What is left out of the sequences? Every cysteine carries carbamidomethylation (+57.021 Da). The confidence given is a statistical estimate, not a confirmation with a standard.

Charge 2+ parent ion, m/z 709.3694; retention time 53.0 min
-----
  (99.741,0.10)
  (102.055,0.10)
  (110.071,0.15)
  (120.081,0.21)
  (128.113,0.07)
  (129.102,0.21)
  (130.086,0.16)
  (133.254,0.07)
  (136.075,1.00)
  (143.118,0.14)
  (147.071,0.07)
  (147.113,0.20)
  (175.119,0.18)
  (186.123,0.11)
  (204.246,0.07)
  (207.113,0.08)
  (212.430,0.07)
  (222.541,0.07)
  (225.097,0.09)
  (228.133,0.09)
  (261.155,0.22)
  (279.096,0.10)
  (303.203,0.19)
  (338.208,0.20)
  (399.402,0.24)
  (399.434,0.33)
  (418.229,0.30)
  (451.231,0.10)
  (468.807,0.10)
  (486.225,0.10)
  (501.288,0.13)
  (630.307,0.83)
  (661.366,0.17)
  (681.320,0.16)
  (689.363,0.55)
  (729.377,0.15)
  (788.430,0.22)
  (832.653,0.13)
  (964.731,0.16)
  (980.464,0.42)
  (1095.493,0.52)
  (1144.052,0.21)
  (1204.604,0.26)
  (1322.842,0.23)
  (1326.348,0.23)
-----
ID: (pyro)-QIIVDHVPDDGVK
Certainty: 99%
Alternative assignments: -
Formula: C63H100N16O21
Theoretical neutral mass: 1416.7249 Da
Precursor error: -0.5 ppm
Explained intensity: 37%
Bond coverage: 6 of 12
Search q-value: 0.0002
Order taken from the database: Q1-I3, V4-H6, P8-D9, G11-V12
Matched peaks: [(110.071, "imm. H"), (129.102, "y1-18"), (130.086, "y1-17"), (147.113, "y1"), (207.113, "b2-18"), (303.203, "y3"), (338.208, "b3"), (418.229, "y4"), (451.231, "int(VDHV)"), (630.307, "y6"), (661.366, "a6"), (689.363, "b6"), (729.377, "y7"), (788.430, "b7")]

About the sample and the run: Derived from Schistosoma mansoni. Sample conditions: material: esophageal fragment of adult worm; time: adult, 45 days after mouse infection. Enzyme used for proteolysis: trypsin. Data acquired on Q Exactive HF.